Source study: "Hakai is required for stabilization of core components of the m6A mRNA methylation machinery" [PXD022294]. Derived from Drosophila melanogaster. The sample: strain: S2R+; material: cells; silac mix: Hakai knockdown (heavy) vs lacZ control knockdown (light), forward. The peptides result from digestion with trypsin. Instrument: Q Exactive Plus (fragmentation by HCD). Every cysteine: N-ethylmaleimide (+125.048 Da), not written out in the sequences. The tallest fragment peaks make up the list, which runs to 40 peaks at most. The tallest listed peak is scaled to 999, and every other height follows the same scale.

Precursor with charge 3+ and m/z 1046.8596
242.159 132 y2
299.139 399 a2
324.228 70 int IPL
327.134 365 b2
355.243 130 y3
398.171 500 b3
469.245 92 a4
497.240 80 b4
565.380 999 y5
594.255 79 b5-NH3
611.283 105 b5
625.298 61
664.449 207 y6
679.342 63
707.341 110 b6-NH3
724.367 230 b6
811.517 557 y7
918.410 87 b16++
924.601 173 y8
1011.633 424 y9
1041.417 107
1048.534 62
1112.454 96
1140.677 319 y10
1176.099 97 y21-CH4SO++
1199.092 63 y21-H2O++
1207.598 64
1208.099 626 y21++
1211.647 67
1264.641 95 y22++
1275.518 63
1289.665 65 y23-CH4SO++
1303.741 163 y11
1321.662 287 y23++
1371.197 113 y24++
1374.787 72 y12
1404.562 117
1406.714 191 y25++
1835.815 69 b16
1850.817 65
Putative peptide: YYAVNIPLR(+10)DGM(ox)DDDAYESIFVPIISK(+8)
Est. probability: 99%
PTMs: a heavy SILAC label on R9, oxidation on M12 and a heavy SILAC label on K27 | Chemical formula: C130[13C]12H214N26[15N]6O45S | Calculated mass: 3137.5386 Da